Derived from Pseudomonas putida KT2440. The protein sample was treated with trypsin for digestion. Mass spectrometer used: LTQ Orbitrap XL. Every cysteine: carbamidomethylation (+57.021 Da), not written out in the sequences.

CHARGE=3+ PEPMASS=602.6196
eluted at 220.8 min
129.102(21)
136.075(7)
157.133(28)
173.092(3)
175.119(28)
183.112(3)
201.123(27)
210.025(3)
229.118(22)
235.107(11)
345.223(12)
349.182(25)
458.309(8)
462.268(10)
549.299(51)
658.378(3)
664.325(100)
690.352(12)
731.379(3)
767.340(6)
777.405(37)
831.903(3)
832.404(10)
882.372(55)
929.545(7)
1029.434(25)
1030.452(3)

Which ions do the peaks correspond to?
immonium Y = 136.075; y1 = 175.119; int SL-H2O = 183.112; int SL = 201.123; int LD = 229.118; y3 = 349.182; y4 = 462.268; y5 = 549.299; y6 = 664.325; b6 = 767.340; y7 = 777.405; b7 = 882.372; b8 = 1029.434

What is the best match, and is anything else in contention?
GYRDFQDFLDSLSSR 99%

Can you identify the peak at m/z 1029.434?
m/z 1029.434: b8, the first 8 residues (GYRDFQDF), charge 1+.

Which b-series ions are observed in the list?
b6, b7 and b8.